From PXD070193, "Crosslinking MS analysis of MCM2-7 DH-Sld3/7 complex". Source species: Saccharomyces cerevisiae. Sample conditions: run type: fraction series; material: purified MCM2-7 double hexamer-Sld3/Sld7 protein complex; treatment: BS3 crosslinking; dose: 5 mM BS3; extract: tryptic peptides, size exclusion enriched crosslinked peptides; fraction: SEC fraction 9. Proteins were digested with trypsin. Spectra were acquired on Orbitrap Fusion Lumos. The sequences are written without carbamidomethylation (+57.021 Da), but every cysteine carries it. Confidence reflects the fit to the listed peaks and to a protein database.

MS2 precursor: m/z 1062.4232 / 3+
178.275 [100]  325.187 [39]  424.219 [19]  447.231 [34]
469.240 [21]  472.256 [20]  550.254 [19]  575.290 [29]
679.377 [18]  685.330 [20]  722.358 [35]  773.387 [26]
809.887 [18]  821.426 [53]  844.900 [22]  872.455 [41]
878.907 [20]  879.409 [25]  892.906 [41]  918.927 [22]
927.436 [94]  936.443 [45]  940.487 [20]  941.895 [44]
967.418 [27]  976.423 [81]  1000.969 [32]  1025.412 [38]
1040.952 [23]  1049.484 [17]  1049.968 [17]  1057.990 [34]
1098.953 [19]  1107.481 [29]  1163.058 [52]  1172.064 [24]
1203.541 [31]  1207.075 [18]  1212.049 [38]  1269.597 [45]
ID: AAIGSS[+79.9663]PLNFPS[+79.9663]S[+79.9663]S[+79.9663]QRQNSDVFQSQGR
Reliability: long shot, 35%
Runners-up: AAIGSS[+79.9663]PLNFPS[+79.9663]S[+79.9663]SQRQNS[+79.9663]DVFQSQGR (long shot, 20%); AAIGS[+79.9663]SPLNFPS[+79.9663]S[+79.9663]S[+79.9663]QRQNSDVFQSQGR (long shot, 15%); AAIGS[+79.9663]SPLNFPS[+79.9663]S[+79.9663]SQRQNS[+79.9663]DVFQSQGR (long shot, 10%)
The fragments leave the site open.
Protein match: DNA replication licensing factor MCM4 (MCM4, P30665) | Precursor neutral mass: 3184.248 Da
Fragment ions (top candidate):
178.275 [100][unknown]  325.187 [39][int(PLN)]  424.219 [19][unknown]  447.231 [34][y4]
469.240 [21][b6-H3PO4]  472.256 [20][int(PLNF)]  550.254 [19][unknown]  575.290 [29][y5]
679.377 [18][b8-H3PO4]  685.330 [20][unknown]  722.358 [35][y6]  773.387 [26][unknown]
809.887 [18][y14-H3PO4 2+]  821.426 [53][y7]  844.900 [22][unknown]  872.455 [41][unknown]
878.907 [20][unknown]  879.409 [25][unknown]  892.906 [41][unknown]  918.927 [22][unknown]
927.436 [94][unknown]  936.443 [45][unknown]  940.487 [20][b10-H3PO4]  941.895 [44][unknown]
967.418 [27][unknown]  976.423 [81][unknown]  1000.969 [32][unknown]  1025.412 [38][y17-H3PO4 2+]
1040.952 [23][unknown]  1049.484 [17][unknown]  1049.968 [17][unknown]  1057.990 [34][unknown]
1098.953 [19][y18-H3PO4 2+]  1107.481 [29][unknown]  1163.058 [52][unknown]  1172.064 [24][unknown]
1203.541 [31][unknown]  1207.075 [18][unknown]  1212.049 [38][unknown]  1269.597 [45][unknown]